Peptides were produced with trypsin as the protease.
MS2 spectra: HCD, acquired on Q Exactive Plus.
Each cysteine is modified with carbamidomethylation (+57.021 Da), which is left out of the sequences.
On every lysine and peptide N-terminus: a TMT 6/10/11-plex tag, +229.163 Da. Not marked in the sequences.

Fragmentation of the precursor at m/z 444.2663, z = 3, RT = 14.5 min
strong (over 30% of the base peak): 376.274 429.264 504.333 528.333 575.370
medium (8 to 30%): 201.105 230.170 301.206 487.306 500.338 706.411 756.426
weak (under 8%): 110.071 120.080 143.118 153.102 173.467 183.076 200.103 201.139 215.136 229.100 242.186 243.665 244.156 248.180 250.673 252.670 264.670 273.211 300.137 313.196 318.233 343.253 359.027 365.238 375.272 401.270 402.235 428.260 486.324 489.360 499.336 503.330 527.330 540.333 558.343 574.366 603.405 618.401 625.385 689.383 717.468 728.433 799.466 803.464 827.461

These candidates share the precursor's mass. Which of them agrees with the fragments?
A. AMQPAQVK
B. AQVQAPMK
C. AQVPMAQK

Answer: C

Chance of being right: 0.99
Identified fragments: internal AQ (200.10), internal PM-CO (201.11), internal PM (229.10), whole tag (230.17), y2-NH3²⁺ (244.16), y2²⁺ (252.67), a1 (273.21), internal PMA (300.14), b1 (301.21), y1 (376.27), a2 (401.27), y5²⁺ (402.24), b2 (429.26), y2-H2O (486.32), y2-NH3 (487.31), a3 (500.34), y2 (504.33), b3 (528.33), y3-NH3 (558.34), y3 (575.37), b4 (625.39), y4-NH3 (689.38), y4 (706.41), a5 (728.43), b5 (756.43), a6 (799.47), y5 (803.46), b6 (827.46)